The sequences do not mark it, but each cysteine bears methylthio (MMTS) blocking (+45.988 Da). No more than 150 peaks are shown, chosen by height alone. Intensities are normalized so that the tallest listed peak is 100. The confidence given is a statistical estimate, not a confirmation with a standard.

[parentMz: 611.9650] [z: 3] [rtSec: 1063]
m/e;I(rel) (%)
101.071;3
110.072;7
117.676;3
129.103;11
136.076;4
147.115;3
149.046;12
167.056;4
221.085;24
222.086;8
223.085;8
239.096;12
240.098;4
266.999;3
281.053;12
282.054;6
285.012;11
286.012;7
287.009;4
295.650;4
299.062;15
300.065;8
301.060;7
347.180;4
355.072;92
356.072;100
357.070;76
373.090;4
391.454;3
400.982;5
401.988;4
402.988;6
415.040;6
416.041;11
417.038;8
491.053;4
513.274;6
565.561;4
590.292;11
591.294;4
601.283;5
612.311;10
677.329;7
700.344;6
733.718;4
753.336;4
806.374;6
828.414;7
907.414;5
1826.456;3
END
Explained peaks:
ion	m/z
immonium Q	101.07
y6(2+)	295.65
y6	590.29
y6+i	591.29
b5	601.28
y7	677.33
b6	700.34
y8	806.37
b7	828.41
y9	907.41
Best hit: KEEDVVQVTESPSSGSR
Match confidence: 90%
Modified residues: none; Molecular formula: C74H124N22O32; Theoretical neutral mass: 1832.8752 Da; Error: -1.1 ppm; Cleavages seen: 7 of 16; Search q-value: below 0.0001; Protein match: Proline-specific permease (PUT4, P15380); Location: 35-51; Precursor neutral mass: 1832.873 Da; Order not shown by the fragments: K1-V5, P12-R17

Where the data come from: Source organism: Saccharomyces cerevisiae. Digestion of the proteins employed trypsin.